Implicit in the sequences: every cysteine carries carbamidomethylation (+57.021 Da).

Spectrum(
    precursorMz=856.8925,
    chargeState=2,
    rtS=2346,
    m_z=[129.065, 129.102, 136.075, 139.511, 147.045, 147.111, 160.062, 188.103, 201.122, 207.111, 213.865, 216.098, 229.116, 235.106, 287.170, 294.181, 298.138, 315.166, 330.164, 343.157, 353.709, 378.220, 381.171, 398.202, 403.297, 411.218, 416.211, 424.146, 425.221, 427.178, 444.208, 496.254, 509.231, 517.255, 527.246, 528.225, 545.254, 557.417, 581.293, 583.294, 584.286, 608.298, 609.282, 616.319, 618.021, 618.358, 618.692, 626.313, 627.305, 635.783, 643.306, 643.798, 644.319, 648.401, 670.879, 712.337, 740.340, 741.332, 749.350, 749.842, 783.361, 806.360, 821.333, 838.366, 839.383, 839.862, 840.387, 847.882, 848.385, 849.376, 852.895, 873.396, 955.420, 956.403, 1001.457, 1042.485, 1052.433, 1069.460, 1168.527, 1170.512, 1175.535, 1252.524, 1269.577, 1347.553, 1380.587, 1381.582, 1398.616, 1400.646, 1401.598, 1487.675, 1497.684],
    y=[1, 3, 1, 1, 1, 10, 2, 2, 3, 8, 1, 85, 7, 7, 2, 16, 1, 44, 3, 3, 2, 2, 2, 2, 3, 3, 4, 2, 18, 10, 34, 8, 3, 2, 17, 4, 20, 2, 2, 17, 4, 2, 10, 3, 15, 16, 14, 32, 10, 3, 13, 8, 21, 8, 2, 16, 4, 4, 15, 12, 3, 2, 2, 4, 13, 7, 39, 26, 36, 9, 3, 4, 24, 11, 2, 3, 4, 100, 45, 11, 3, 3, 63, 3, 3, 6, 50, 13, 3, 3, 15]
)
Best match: TNVETVNDGAESAMFK
Estimated confidence: 0.99
Modified residues: none
Monoisotopic mass: 1711.7723 Da
Error: -1.1 ppm
Explained intensity: 77%
Taxon: Homo sapiens
Annotated peaks: internal GA = 129.065, y1-H2O = 129.102, y1 = 147.111, a2 = 188.103, internal TV = 201.122, b2 = 216.098, internal VE = 229.116, a3 = 287.170, y2 = 294.181, b3-NH3 = 298.138, b3 = 315.166, internal VET = 330.164, a4 = 416.211, y3 = 425.221, b4-NH3 = 427.178, b4 = 444.208, y4 = 496.254, b5-H2O = 527.246, b5-NH3 = 528.225, b5 = 545.254, y5 = 583.294, b6-H2O = 626.313, b6-NH3 = 627.305, b6 = 644.319, y6 = 712.337, y14-H2O^2 = 740.340, b7-NH3 = 741.332, y14^2 = 749.350, y7 = 783.361, y15^2 = 806.360, y8 = 840.387, precursor-H2O^2 = 847.882, precursor-NH3^2 = 848.385, b8 = 873.396, y9 = 955.420, b10 = 1001.457, y10-NH3 = 1052.433, y10 = 1069.460, y11 = 1168.527, y12 = 1269.577, y13-H2O = 1380.587, y13-NH3 = 1381.582, y13 = 1398.616, b14-H2O = 1401.598, y14 = 1497.684

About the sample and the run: This sample is of Homo sapiens origin. Fragmented using HCD.